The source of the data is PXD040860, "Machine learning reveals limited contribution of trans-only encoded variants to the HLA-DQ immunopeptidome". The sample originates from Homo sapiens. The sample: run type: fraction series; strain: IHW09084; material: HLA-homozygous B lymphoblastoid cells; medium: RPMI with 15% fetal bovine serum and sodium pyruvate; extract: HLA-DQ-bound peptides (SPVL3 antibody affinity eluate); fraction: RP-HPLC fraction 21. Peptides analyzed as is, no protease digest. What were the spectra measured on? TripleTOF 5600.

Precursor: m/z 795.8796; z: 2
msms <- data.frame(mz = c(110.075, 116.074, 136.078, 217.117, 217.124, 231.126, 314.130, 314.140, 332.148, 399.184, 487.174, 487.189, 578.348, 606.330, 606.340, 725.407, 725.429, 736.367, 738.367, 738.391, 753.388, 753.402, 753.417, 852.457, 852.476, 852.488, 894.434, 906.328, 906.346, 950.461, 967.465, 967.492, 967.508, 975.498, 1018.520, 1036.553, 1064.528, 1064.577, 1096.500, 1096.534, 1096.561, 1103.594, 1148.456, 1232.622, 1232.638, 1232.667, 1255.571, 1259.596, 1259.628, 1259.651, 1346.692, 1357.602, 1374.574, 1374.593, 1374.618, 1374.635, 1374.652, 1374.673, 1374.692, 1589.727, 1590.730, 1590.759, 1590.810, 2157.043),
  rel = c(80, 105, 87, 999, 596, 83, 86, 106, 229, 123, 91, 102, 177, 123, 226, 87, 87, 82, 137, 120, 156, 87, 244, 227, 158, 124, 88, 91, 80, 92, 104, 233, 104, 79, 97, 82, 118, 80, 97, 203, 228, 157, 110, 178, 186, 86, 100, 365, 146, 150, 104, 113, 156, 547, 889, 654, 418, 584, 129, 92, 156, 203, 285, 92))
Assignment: LIQNHFVDEYDPT (confidence 0.99)
Mods: none | Monoisotopic mass: 1589.7362 Da | Precursor mass error: +5.3 ppm | Bonds covered: 7 of 12 | Order not fixed by the main ion series: L1-H5, P12-T13
Fragment assignments: 136.078 (immonium Y), 217.117 (y2), 314.130 (y3-18), 332.148 (y3), 606.340 (b5), 725.407 (a6), 736.367 (b6-17), 753.402 (b6), 852.476 (b7), 950.461 (b8-17), 967.492 (b8), 1096.534 (b9), 1259.596 (b10), 1357.602 (b11-17), 1374.635 (b11), 1590.730 (parent)